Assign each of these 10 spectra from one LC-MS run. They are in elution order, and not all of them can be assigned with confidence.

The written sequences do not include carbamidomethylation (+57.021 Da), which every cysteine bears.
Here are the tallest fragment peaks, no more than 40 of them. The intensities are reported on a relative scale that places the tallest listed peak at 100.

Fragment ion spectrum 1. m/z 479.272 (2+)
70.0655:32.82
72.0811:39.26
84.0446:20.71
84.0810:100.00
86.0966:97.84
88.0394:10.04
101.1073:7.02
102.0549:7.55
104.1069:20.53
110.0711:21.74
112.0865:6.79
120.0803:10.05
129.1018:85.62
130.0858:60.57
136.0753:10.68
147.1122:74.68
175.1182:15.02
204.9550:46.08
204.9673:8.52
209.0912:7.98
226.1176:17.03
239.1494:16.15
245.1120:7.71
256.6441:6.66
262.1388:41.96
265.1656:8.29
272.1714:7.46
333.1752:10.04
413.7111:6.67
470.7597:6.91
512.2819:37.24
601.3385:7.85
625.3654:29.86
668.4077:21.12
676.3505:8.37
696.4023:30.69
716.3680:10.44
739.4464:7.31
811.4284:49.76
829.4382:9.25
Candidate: (+26.02)-VRTELADK, probable, 85%
Theoretical neutral mass: 956.5291 Da | Cleavages seen: 5 of 7 | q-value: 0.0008
What each peak is: y_1 (147.1122), y_2 (262.1388), y_3 (333.1752), y_6 (676.3505), b_4 (512.2819), b_4^2 (256.6441), b_5 (625.3654), b_6 (696.4023), b_7 (811.4284), y_1-18 (129.1018), y_1-17 (130.0858), y_2-17 (245.1120), b_2-17 (265.1656), a_6 (668.4077), p-17^2 (470.7597), Imm-V (72.0811), Imm-E-18 (84.0446), Imm-K-17 (84.0810), Imm-L/I (86.0966), Imm-D (88.0394), Imm-K (101.1073), Imm-E (102.0549), Imm-R-17 (112.0865)

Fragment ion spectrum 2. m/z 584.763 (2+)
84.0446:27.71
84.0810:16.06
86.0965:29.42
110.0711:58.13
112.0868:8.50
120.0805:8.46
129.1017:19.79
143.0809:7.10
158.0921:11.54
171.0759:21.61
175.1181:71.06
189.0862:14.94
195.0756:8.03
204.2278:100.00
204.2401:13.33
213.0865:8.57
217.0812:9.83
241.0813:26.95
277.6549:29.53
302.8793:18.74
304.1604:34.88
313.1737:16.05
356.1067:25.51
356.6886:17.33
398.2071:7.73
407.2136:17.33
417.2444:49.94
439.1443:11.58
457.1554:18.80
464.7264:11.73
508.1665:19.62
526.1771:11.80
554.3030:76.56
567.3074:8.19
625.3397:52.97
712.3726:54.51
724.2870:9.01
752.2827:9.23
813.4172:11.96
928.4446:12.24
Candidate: EQ(-17.03)DTSAHLER, favoured, 75%
What each peak is: y_1 (175.1181), y_2 (304.1604), y_3 (417.2444), y_4 (554.3030), y_5 (625.3397), y_5^2 (313.1737), y_6 (712.3726), y_6^2 (356.6886), y_7 (813.4172), y_7^2 (407.2136), y_8 (928.4446), y_8^2 (464.7264), b_2 (241.0813), b_3 (356.1067), b_4 (457.1554), b_7 (752.2827), y_1-17 (158.0921), y_7-18^2 (398.2071), b_4-18 (439.1443), b_5-18 (526.1771), a_2 (213.0865), a_7 (724.2870), int(TS-18) (171.0759), int(TS) (189.0862), int(DT) (217.0812), Imm-E-18 (84.0446), Imm-L/I (86.0965), Imm-H (110.0711), Imm-R-17 (112.0868)

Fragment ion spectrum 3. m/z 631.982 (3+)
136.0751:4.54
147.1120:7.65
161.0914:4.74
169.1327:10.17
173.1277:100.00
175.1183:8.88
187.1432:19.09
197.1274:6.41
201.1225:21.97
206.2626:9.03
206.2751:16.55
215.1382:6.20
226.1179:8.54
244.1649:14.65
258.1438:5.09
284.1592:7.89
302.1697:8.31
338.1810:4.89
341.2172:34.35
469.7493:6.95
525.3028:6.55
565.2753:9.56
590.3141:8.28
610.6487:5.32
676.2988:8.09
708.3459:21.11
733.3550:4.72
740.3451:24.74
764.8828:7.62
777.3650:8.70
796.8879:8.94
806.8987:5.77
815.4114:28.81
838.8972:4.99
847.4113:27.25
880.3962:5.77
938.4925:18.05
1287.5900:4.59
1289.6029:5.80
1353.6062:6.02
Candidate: no peptide assigned

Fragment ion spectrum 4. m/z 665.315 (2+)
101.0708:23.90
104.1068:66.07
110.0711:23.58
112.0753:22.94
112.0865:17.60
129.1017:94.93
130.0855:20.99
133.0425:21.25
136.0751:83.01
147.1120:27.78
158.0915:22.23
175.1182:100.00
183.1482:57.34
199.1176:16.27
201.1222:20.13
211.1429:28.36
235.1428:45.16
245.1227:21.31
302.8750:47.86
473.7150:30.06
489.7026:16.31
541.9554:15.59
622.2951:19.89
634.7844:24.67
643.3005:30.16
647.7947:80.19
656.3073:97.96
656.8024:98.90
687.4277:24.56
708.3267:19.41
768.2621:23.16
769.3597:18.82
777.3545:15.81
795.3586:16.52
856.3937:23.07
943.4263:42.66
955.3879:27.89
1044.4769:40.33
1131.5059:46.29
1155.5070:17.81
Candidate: (+42.01)-RSTSSFSCLSR, probable, 90%
Theoretical neutral mass: 1328.6143 Da | Cleavages seen: 9 of 10 | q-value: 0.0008
What each peak is: y_1 (175.1182), y_5 (622.2951), y_6 (769.3597), y_7 (856.3937), y_8 (943.4263), y_9 (1044.4769), y_10 (1131.5059), b_1 (199.1176), b_6 (708.3267), b_7 (795.3586), b_8 (955.3879), b_10 (1155.5070), y_1-17 (158.0915), y_2-17 (245.1227), b_7-18 (777.3545), p-18^2 (656.3073), p-17^2 (656.8024), int(LS) (201.1222), Imm-R-17 (112.0865), Imm-C(cam) (133.0425)

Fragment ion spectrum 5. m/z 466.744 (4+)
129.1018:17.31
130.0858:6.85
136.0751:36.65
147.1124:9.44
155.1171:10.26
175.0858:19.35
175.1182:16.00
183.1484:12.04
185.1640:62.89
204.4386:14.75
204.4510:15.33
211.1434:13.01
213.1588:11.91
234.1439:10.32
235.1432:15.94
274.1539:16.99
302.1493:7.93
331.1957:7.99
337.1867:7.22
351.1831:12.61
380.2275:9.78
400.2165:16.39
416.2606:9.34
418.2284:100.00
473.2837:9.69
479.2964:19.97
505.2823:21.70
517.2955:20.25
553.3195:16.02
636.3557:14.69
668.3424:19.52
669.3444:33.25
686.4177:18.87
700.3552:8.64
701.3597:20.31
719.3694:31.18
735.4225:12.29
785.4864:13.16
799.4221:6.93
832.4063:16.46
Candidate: unassigned

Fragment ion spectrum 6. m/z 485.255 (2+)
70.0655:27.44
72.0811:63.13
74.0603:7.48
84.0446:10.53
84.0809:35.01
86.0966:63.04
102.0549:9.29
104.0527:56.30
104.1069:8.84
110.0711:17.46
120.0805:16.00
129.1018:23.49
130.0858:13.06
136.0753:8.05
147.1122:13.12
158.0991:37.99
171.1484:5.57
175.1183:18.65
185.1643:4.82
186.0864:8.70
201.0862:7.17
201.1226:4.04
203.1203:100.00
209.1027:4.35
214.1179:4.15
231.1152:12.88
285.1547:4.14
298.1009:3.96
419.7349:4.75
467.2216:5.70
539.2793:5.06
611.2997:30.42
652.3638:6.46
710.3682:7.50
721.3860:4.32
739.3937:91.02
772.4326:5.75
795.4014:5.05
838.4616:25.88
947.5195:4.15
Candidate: MVSLLQEK with a sodium ion in place of a proton (+21.982 Da); the site is not settled, probable, 90%
What each peak is: y_1 (147.1122), y_4 (539.2793), y_5 (652.3638), y_6 (739.3937), y_7 (838.4616), y_7^2 (419.7349), b_2 (231.1152), y_1-18 (129.1018), y_1-17 (130.0858), y_6-18 (721.3860), a_2 (203.1203), int(SL) (201.1226), Imm-V (72.0811), Imm-Q-17 (84.0446), Imm-K-17 (84.0809), Imm-L/I (86.0966), Imm-M (104.0527)

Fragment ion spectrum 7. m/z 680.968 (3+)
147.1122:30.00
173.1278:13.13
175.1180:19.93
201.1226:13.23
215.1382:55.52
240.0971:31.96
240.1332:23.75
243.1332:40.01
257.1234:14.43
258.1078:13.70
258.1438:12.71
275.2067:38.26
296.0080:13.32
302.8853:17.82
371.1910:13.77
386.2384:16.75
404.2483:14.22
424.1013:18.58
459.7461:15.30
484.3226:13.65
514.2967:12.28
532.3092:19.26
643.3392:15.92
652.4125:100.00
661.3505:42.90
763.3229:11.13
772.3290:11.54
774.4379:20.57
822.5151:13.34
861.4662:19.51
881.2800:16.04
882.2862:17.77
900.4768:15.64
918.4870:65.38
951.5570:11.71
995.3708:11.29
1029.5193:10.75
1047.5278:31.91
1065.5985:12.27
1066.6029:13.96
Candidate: LEQQVDDLEGSLEQEKK and an iron(III) ion in place of three protons (+52.911 Da), position not fixed by the fragments, probable, 90%
What each peak is: y_1 (147.1122), y_2 (275.2067), y_3 (404.2483), y_4 (532.3092), y_5 (661.3505), y_6 (774.4379), y_7 (861.4662), y_8 (918.4870), y_8^2 (459.7461), y_9 (1047.5278), b_3 (424.1013), b_7 (881.2800), y_3-18 (386.2384), y_4-18 (514.2967), y_4-17^2 (258.1438), y_5-18 (643.3392), y_8-18 (900.4768), y_9-18 (1029.5193), int(SL-28) (173.1278), int(SL) (201.1226), int(LE-28) (215.1382), int(EQ-18) (240.0971), int(LE) (243.1332), int(QQ) (257.1234), int(EQ) (258.1078), int(LEQ) (371.1910), b_7 isotope (882.2862)

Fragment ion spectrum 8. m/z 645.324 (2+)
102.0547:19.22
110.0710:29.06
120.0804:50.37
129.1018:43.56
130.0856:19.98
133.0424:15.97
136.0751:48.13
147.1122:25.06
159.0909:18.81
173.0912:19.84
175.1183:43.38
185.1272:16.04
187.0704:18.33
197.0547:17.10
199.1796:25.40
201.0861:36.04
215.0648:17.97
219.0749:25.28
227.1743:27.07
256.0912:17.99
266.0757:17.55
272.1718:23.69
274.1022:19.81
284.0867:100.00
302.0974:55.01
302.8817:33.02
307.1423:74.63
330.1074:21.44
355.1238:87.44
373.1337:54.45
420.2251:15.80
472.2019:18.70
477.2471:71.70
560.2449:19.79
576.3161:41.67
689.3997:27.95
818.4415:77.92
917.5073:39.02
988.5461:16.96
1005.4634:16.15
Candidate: (+42.01)-DGSAVEIVGLCK, probable, 90%
Theoretical neutral mass: 1288.6333 Da | Cleavages seen: 10 of 11 | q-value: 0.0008
What each peak is: y_1 (147.1122), y_2 (307.1423), y_3 (420.2251), y_4 (477.2471), y_5 (576.3161), y_6 (689.3997), y_7 (818.4415), y_8 (917.5073), y_9 (988.5461), b_2 (215.0648), b_3 (302.0974), b_4 (373.1337), b_5 (472.2019), y_1-18 (129.1018), y_1-17 (130.0856), b_2-18 (197.0547), b_3-18 (284.0867), b_4-18 (355.1238), a_2 (187.0704), a_3 (274.1022), Imm-E (102.0547), Imm-C(cam) (133.0424)

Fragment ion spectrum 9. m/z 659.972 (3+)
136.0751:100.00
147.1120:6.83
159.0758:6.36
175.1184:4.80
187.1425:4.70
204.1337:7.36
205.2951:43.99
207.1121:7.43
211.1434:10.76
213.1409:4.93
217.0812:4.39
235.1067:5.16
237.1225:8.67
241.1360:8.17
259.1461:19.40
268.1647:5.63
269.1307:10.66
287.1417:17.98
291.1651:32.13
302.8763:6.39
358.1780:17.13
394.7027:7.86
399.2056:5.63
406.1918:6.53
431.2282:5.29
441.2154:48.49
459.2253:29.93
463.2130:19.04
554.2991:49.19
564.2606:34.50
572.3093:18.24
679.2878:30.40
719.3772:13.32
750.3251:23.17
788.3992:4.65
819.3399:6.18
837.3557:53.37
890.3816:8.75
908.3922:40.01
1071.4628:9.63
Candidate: (+42.01)-LMATLFSTYASADTGDSGK, probable, 90%
Theoretical neutral mass: 1976.9037 Da | Cleavages seen: 16 of 18 | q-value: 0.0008
What each peak is: y_1 (147.1120), y_2 (204.1337), y_3 (291.1651), y_4 (406.1918), y_5 (463.2130), y_6 (564.2606), y_7 (679.2878), y_8 (750.3251), y_9 (837.3557), y_10 (908.3922), y_11 (1071.4628), b_2 (287.1417), b_3 (358.1780), b_4 (459.2253), b_5 (572.3093), b_6 (719.3772), y_9-18 (819.3399), y_10-18 (890.3816), b_2-18 (269.1307), b_4-18 (441.2154), b_5-18 (554.2991), b_7-18 (788.3992), a_2 (259.1461), a_4 (431.2282), int(AS) (159.0758), int(FS-28) (207.1121), int(DT) (217.0812), int(FS) (235.1067), Imm-Y (136.0751)

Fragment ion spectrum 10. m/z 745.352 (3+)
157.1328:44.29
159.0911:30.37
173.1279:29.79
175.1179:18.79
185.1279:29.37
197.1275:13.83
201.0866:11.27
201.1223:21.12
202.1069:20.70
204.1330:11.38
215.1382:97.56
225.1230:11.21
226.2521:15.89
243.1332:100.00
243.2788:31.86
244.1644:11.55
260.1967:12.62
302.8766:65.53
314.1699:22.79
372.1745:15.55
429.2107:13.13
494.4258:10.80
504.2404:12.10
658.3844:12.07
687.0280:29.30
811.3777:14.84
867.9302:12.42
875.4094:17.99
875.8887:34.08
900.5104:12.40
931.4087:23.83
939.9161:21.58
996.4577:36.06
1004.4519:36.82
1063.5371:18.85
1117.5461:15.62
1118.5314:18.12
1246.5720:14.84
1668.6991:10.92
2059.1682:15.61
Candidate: LELQSALEEAEASLEHEEGK with a sodium ion in place of a proton (+21.982 Da); the site is not settled, uncertain, 40%
What each peak is: y_2 (204.1330), y_16^2 (875.8887), y_17^2 (939.9161), y_18^2 (996.4577), b_2 (243.1332), y_17-17^2 (931.4087), b_2-18 (225.1230), a_2 (215.1382), int(ALE) (314.1699), int(LEE) (372.1745)

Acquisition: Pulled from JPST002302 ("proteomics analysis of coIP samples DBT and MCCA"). Sampled organism(s): Mus musculus. The sample: genotype: wild type; treatment: anti-MCCA antibody pull-down. The proteins underwent trypsin digestion. Measured on Q Exactive (HCD).